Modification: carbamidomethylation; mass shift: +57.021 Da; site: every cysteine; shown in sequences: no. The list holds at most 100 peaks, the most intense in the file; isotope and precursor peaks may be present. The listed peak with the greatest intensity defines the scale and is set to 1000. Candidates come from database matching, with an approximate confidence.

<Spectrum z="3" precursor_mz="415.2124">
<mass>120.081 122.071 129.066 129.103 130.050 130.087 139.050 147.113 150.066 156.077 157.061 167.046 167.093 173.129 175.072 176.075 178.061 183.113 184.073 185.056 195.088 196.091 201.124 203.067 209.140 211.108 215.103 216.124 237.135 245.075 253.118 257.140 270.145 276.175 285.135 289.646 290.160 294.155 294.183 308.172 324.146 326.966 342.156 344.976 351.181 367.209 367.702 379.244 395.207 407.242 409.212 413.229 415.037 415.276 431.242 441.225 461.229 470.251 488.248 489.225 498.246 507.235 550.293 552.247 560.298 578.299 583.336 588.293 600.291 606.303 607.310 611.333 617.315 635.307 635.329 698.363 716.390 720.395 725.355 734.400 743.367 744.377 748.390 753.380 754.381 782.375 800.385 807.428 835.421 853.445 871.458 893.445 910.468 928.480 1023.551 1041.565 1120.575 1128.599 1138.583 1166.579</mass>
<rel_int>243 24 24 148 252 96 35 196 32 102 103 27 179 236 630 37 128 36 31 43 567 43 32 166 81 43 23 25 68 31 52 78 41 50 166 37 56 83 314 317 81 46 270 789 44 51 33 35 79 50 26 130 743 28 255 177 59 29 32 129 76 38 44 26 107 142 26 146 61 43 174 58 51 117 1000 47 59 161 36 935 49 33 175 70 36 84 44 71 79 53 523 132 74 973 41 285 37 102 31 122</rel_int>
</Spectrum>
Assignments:
* 147.113 = y1
* 294.183 = y2
* 431.242 = y3
* 216.124 = y3++
* 635.329 = y5
* 734.400 = y6
* 367.702 = y6++
* 871.458 = y7
* 928.480 = y8
* 1041.565 = y9
* 1128.599 = y10
* 203.067 = b2
* 129.103 = y1-H2O
* 130.087 = y1-NH3
* 413.229 = y3-H2O
* 560.298 = y4-H2O
* 185.056 = b2-H2O
* 175.072 = a2
* 409.212 = prec-H2O+++
* 167.093 = internal-GH-CO
* 173.129 = internal-SL-CO
* 183.113 = internal-SL-H2O
* 195.088 = internal-GH
* 201.124 = internal-SL
* 209.140 = internal-HV-CO
* 237.135 = internal-HV
* 257.140 = internal-FH-CO
* 285.135 = internal-FH
* 294.155 = internal-GHV
* 308.172 = internal-LGH
* 342.156 = internal-GFH
* 351.181 = internal-GHVG
* 395.207 = internal-SLGH
* 407.242 = internal-LGHV
* 441.225 = internal-HVGF
* 489.225 = internal-GFHF
* 120.081 = imm(F)
* 176.075 = a2 13C
* 196.091 = internal-GH 13C
Ranking: {"DSLGHVGFHFK": 0.99}
Modified residues: none; Precursor mass error: +0.7 ppm; Matched intensity: 62%; Bonds covered: 9 of 10; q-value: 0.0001; Measured neutral mass: 1242.615 Da; Order not shown by the fragments: G7-F8

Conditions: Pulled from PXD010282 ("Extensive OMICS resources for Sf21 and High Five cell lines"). The study covers Spodoptera frugiperda and Trichoplusia ni. Peptides were produced with trypsin as the protease. Multiply charged fragments may be listed at their singly charged m/z, since the data were charge-deconvoluted.